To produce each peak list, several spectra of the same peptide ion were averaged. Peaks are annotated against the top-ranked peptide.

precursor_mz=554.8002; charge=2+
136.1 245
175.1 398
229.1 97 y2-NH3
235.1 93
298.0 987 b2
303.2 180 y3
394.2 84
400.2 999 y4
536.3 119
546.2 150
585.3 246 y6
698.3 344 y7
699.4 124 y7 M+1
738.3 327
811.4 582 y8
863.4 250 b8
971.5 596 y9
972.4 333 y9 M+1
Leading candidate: HC(cam)LLANPGVK
Certainty: firm
Runners-up: none
Modifications: carbamidomethylation on C2
Backbone bonds with an ion: 7 of 9

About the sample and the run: Biological source: Zea mays. Fragmentation: HCD. Fragment m/z values are accurate only to about 0.5.